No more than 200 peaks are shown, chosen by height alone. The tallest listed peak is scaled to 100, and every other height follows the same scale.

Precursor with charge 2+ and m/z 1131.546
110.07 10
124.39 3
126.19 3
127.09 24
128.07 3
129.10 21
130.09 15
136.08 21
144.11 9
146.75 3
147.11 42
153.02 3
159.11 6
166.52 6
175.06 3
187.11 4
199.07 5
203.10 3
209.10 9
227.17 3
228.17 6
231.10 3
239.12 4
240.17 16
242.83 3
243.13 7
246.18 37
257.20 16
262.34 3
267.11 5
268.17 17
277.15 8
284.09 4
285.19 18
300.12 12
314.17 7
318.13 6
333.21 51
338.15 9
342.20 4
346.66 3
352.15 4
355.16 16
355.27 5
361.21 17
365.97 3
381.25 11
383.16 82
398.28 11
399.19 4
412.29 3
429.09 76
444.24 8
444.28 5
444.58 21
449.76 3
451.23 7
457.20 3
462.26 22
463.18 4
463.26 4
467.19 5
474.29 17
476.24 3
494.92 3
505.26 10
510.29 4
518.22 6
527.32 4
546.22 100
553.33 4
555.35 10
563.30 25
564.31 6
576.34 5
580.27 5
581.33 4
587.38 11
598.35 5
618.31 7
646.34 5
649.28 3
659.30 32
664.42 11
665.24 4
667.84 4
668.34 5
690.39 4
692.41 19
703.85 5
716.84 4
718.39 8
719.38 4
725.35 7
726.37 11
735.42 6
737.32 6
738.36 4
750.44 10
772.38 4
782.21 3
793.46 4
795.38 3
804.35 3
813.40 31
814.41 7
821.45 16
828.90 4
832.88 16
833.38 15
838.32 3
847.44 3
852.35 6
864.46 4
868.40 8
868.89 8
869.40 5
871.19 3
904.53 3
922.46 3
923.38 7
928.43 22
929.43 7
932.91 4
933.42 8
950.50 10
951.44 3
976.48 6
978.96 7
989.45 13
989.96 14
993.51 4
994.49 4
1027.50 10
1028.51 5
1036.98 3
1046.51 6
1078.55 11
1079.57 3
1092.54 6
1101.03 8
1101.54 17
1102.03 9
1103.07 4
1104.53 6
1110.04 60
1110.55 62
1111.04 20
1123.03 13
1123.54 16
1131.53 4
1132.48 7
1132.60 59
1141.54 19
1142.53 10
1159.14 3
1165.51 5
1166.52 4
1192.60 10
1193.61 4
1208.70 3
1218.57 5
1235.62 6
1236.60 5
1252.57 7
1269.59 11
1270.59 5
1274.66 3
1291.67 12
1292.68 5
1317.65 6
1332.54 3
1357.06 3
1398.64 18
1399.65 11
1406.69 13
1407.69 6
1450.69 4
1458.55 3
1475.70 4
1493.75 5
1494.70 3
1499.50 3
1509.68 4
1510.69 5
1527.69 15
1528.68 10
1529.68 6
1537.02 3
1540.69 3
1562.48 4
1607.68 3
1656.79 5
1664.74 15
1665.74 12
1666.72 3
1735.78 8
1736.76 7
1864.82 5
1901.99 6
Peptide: [Carbamyl]-KLLEAHEEQNVDSYTESVK
Chance of being right: 0.99
Matched intensity: 43%
Protein: Alpha-soluble NSF attachment protein (NAPA, P54920)
Species: Homo sapiens
Observed mass: 2261.077 Da
Residues whose order the peaks leave open: K1-L2
What each peak is: 110.07: immonium H; 129.10: y_1-H2O; 130.09: y_1-NH3; 136.08: immonium Y; 144.11: a_1; 147.11: y_1; 159.11: SV-CO internal; 187.11: SV internal; 203.10: TE-CO internal; 209.10: AH internal; 227.17: LL internal; 228.17: y_2-H2O; 231.10: TE internal; 243.13: LE internal; 246.18: y_2; 257.20: a_2; 267.11: HE internal; 268.17: b_2-NH3; 285.19: b_2; 300.12: TES-H2O internal; 314.17: LEA internal; 318.13: TES internal; 333.21: y_3; 338.15: EAH internal; 352.15: SYT internal; 381.25: b_3-NH3; 398.28: b_3; 444.24: y_4-H2O; 451.23: LEAH internal; 462.26: y_4; 463.26: y_4 M+1; 467.19: EAHE internal; 510.29: b_4-NH3; 527.32: b_4; 563.30: y_5; 564.31: y_5 M+1; 581.33: b_5-NH3; 598.35: b_5; 618.31: b_10^2+; 667.84: b_11^2+; 668.34: b_11^2+ M+1; 716.84: b_12-NH3^2+; 718.39: b_6-NH3; 725.35: b_12^2+; 726.37: y_6; 735.42: b_6; 813.40: y_7; 814.41: y_7 M+1; 832.88: y_14^2+; 833.38: y_14^2+ M+1; 847.44: b_7-NH3; 864.46: b_7; 868.40: y_15^2+; 868.89: y_15^2+ M+1; 869.40: y_15^2+ M+2; 928.43: y_8; 929.43: y_8 M+1; 932.91: y_16^2+; 976.48: b_8-NH3; 989.45: y_17^2+; 989.96: y_17^2+ M+1; 993.51: b_8; 1027.50: y_9; 1028.51: y_9 M+1; 1104.53: b_9-NH3; 1123.03: prec-NH3^2+; 1123.54: prec-NH3^2+ M+1; 1141.54: y_10; 1218.57: b_10-NH3; 1252.57: y_11-NH3; 1269.59: y_11; 1270.59: y_11 M+1; 1317.65: b_11-NH3; 1398.64: y_12; 1399.65: y_12 M+1; 1509.68: y_13-H2O; 1510.69: y_13-H2O M+1; 1527.69: y_13; 1664.74: y_14; 1665.74: y_14 M+1; 1735.78: y_15; 1864.82: y_16

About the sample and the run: The biological source of the sample is Homo sapiens. Recorded for this sample: clinical group: histologically normal; time: adult; material: adrenal gland; extract: SDS-PAGE gel protein fractionation; method: gel fractionation, LTQ Orbitrap Velos; fraction: 14. Digestion protease: trypsin. Fragmentation was carried out by HCD.